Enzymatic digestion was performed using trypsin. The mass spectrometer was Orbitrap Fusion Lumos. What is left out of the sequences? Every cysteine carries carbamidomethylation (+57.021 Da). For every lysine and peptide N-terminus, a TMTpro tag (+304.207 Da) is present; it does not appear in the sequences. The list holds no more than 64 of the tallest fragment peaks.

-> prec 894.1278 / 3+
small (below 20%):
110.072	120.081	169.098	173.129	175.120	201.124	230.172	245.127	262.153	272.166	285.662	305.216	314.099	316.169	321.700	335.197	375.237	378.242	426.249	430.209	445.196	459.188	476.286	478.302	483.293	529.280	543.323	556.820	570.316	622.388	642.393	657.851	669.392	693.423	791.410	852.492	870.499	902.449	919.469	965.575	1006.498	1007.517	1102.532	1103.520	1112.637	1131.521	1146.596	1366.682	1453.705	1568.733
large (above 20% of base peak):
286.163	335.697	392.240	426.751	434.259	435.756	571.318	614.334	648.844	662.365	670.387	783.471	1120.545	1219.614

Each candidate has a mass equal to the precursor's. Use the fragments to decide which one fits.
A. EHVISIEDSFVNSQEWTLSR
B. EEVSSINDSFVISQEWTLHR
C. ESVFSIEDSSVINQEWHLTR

Option A.

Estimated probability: 99%
Labelled peaks:
| m/z | ion |
|---|---|
| 110.072 | imm H |
| 120.081 | imm F |
| 173.129 | internal-IS-CO |
| 175.120 | y1 |
| 201.124 | internal-IS |
| 245.127 | y2-NH3 |
| 262.153 | y2 |
| 286.163 | b2^2+ |
| 305.216 | whole tag |
| 335.697 | b3^2+ |
| 375.237 | y3 |
| 392.240 | b4^2+ |
| 426.751 | b5-H2O^2+ |
| 434.259 | b1 |
| 435.756 | b5^2+ |
| 445.196 | internal-SIED |
| 459.188 | internal-NSQE |
| 476.286 | y4 |
| 483.293 | b6-H2O^2+ |
| 543.323 | a2 |
| 556.820 | b7^2+ |
| 571.318 | b2 |
| 614.334 | b8^2+ |
| 642.393 | a3 |
| 648.844 | b9-H2O^2+ |
| 657.851 | b9^2+ |
| 662.365 | y5 |
| 670.387 | b3 |
| 783.471 | b4 |
| 791.410 | y6 |
| 852.492 | b5-H2O |
| 870.499 | b5 |
| 902.449 | y7-NH3 |
| 919.469 | y7 |
| 965.575 | b6-H2O |
| 1006.498 | y8 |
| 1102.532 | y9-H2O |
| 1103.520 | y9-NH3 |
| 1112.637 | b7 |
| 1120.545 | y9 |
| 1219.614 | y10 |
| 1366.682 | y11 |
| 1453.705 | y12 |
| 1568.733 | y13 |